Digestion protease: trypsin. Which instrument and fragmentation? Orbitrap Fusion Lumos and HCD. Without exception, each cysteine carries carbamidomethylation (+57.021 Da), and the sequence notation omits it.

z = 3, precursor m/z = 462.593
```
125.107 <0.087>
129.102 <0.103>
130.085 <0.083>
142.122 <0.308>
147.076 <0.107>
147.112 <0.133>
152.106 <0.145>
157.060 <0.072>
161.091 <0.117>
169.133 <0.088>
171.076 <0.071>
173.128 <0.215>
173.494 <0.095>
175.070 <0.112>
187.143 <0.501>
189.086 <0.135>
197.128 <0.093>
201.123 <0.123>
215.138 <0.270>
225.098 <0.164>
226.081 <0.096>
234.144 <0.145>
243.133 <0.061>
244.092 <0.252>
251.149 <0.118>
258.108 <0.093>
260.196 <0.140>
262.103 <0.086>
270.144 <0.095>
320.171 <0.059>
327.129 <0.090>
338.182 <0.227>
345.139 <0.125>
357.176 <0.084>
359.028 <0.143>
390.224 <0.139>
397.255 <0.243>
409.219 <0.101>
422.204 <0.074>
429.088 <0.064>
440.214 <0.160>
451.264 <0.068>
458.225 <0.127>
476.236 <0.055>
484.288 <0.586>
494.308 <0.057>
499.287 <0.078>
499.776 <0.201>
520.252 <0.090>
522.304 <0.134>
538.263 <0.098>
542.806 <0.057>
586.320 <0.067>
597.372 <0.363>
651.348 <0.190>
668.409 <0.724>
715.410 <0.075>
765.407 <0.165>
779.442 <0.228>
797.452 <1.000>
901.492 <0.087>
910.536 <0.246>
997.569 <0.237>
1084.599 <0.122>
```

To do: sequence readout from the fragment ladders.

Charge 3+ and m/z 462.593 put the neutral mass of the precursor at 1384.757 Da.

y ions read from the C-terminal end; the starting point is water plus a proton (19.018):
y1 147.112: +128.094 = K
y2 260.196: +113.084 = L/I
y3 397.255: +137.059 = H
y4 484.288: +87.033 = S
y5 597.372: +113.084 = L/I
y6 668.409: +71.037 = A
y7 797.452: +129.043 = E
y8 910.536: +113.084 = L/I
y9 997.569: +87.033 = S
y10 1084.599: +87.030 = S
Gap from the last y ion to MH+: 301.17 = a gap of unknown composition

Series: b; read from: N-terminus; start: a proton (1.007):
b2 215.138: +214.131 = a mass that would fit L/I + T
b? 476.236: +261.098 = a mass that would fit C(+57.02) + T, or F + N, or M(+15.99) + N

The complement of y 1084.599 lies 87.03 from b 215.138: S

From these steps alone: <gap 214.131>SSSLEALSHLK. Leu and Ile weigh the same, so both are written L.

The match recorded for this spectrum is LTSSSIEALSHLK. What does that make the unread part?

214.131: LT, 214.132 by calculation
Total: 1384.756 Da calculated, 1384.757 Da from the precursor.

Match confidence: near certain
Marked peaks:
m/z 129.102: y1-H2O
m/z 130.085: y1-NH3
m/z 147.076: int. SS-CO
m/z 147.112: y1
m/z 157.060: int. SS-H2O
m/z 161.091: int. TS-CO
m/z 171.076: int. TS-H2O
m/z 173.128: int. SI-CO
m/z 175.070: int. SS
m/z 187.143: a2
m/z 189.086: int. TS
m/z 197.128: b2-H2O
m/z 201.123: int. SI
m/z 215.138: b2
m/z 225.098: int. SH
m/z 243.133: int. IE
m/z 244.092: int. SSS-H2O
m/z 251.149: int. HL
m/z 260.196: y2
m/z 262.103: int. SSS
m/z 320.171: int. LSH-H2O
m/z 338.182: int. LSH
m/z 390.224: y7-H2O++
m/z 397.255: y3
m/z 409.219: int. ALSH
m/z 451.264: int. LSHL
m/z 458.225: b5-H2O
m/z 476.236: b5
m/z 484.288: y4
m/z 499.287: y9++
m/z 542.806: y10++
m/z 586.320: y11++
m/z 597.372: y5
m/z 668.409: y6
m/z 779.442: y7-H2O
m/z 797.452: y7
m/z 910.536: y8
m/z 997.569: y9
m/z 1084.599: y10